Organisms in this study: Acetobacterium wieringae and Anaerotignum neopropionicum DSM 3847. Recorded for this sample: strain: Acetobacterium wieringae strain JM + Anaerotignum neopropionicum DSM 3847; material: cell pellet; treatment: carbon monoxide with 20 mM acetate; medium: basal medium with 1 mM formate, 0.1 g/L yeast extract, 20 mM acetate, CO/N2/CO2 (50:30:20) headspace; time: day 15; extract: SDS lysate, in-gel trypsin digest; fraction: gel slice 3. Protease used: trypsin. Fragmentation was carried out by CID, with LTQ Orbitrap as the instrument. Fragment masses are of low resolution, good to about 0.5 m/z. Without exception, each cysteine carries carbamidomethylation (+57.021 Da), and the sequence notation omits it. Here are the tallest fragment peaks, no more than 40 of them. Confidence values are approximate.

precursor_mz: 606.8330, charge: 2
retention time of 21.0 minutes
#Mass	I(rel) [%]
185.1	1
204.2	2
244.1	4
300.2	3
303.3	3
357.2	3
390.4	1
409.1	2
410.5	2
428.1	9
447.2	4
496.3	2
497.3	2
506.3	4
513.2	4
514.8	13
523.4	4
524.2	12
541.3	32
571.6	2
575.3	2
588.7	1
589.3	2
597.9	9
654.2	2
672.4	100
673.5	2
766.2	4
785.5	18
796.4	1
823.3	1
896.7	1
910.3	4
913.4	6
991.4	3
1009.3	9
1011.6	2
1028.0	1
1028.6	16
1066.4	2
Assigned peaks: 204.2: y2 +GK, 303.3: y3 +V, 447.2: y5 +GS, 672.4: y7 +PQ, 785.5: y8 +L, 913.4: y9 +Q, 1028.6: y10 +D, 514.8: y10^2, 300.2: b3 +AID, 428.1: b4 +Q, 541.3: b5 +L, 766.2: b7 +PQ, 910.3: b9 +GS, 1009.3: b10 +V, 654.2: y7-H2O, 523.4: b5-H2O, 524.2: b5-NH3, 991.4: b10-H2O, 513.2: a5, 597.9: precursor-H2O^2, 673.5: y7+i
What it could be:
1. AIDQLPQGSVGK (near certain)
Chemical formula: C52H89N15O18
Intensity explained: 88%
Protein match: Endo-1,4-beta-xylanase A (xynA1_5, A0A136WIH8)
Position in protein: 1420-1431
Taxon: Anaerotignum neopropionicum
Measured neutral mass: 1211.651 Da